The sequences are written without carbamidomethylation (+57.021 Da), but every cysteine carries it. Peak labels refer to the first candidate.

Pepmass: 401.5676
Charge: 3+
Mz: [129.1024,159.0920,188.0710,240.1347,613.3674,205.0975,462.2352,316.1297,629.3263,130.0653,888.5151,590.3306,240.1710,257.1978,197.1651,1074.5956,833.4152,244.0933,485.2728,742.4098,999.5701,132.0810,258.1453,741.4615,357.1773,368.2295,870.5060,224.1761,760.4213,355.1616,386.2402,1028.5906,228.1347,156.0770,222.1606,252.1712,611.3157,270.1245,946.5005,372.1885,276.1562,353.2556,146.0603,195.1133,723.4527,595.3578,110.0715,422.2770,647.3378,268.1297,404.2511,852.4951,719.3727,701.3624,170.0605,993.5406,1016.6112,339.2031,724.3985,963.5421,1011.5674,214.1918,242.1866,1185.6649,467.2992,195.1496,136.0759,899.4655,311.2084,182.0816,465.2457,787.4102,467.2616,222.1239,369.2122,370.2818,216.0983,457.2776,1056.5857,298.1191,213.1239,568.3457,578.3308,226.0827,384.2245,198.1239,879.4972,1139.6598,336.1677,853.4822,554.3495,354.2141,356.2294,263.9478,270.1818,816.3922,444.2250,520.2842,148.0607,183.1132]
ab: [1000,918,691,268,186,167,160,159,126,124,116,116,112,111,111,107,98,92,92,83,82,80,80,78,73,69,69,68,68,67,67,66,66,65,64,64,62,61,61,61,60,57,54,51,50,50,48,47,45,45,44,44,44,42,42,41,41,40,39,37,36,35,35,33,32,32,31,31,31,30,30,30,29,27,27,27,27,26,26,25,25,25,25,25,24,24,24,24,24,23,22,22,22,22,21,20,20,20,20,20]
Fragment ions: 129.1024 b(2) 2+; 159.0920 imm W; 240.1347 int(EK-H2O); 613.3674 b(5); 205.0975 y(1); 462.2352 y(3); 316.1297 y(2)-H2O; 590.3306 y(4); 240.1710 b(2)-NH3; 257.1978 b(2); 1074.5956 y(8); 833.4152 y(6); 244.0933 int(NE); 485.2728 int(KINE); 258.1453 int(EK); 741.4615 b(6); 357.1773 int(INE); 368.2295 int(EKK-H2O); 386.2402 int(EKK); 228.1347 int(IN); 946.5005 y(7); 372.1885 int(NEK); 353.2556 b(3)-NH3; 723.4527 b(6)-H2O; 595.3578 b(5)-H2O; 719.3727 y(5); 701.3624 y(5)-H2O; 214.1918 int(KI-CO); 242.1866 int(KI); 467.2992 b(4)-NH3; 465.2457 y(7)-NH3 2+; 370.2818 b(3); 216.0983 int(NE-CO); 1056.5857 y(8)-H2O; 226.0827 int(NE-H2O); 356.2294 int(KIN); 816.3922 y(6)-NH3; 444.2250 y(3)-H2O
What it could be:
1. KKINEKKEW: very strong
Molecular formula: C55H91N15O15 | Bond coverage: 7 of 8 | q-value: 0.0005 | Protein: Vitellogenin-6 (vit-6, P18948) | Position in protein: 1386-1394 | Termini: one end was not made by the enzyme

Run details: In terms of species, the sample is from Caenorhabditis elegans. Experimental condition: strain: syp-4::ha(ie29); gfp::cosa-1(meIs8); genotype: HA-tagged SYP-4, GFP-tagged COSA-1; material: meiotic nuclei from germline; time: young adult (48 hours after L1); medium: peptone-enriched nematode growth medium with E. coli OP50; treatment: bait: anti-HA antibody (SYP-4::HA); extract: anti-HA immunoprecipitation, in-gel digestion. Digestion enzyme: chymotrypsin.